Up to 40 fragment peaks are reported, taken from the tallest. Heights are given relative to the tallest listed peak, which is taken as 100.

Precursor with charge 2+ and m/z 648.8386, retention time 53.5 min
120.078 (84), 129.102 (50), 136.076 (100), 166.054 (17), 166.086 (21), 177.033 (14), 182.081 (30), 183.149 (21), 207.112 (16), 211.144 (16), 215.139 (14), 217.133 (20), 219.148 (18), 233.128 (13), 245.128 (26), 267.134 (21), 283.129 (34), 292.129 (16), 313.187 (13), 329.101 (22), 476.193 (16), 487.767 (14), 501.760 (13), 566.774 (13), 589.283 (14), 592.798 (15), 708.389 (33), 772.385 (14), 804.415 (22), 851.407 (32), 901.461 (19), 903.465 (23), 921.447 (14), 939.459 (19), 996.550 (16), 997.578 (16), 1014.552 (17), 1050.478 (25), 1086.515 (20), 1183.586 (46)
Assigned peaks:
* 182.081 = y1
* 283.129 = y2
* 708.389 = y6
* 939.459 = y8
* 1086.515 = y9
* 1183.586 = y10
* 211.144 = b2
* 589.283 = b5
* 901.461 = b8
* 1014.552 = b9
* 921.447 = y8-H2O
* 183.149 = a2
* 215.139 = internal-IT
* 217.133 = internal-PF-CO
* 245.128 = internal-PF
* 313.187 = internal-PSK
* 476.193 = internal-PFCQ
* 120.078 = immonium F
* 136.076 = immonium Y
Peptide candidates:
- LPFCQPSKITY (prob. 99%)
PTMs: none
Calculated mass: 1295.6584 Da
Backbone bonds with an ion: 7 of 10
Protein: Transmembrane 9 superfamily member 4 (TM9SF4, Q92544)
Position in protein: 61-71
Observed mass: 1295.663 Da

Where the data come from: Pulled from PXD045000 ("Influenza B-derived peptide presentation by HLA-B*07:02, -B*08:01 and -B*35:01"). The sample comes from Homo sapiens. Sample conditions: strain: C1R.B*35:01; material: B-lymphoblastoid cells; genotype: transfected with HLA-B*35:01; treatment: uninfected; extract: HLA class I peptides immunopurified with W6/32 antibody; fraction: pool 4. Digestion protocol: none (no protease). For these measurements the instrument was Q Exactive.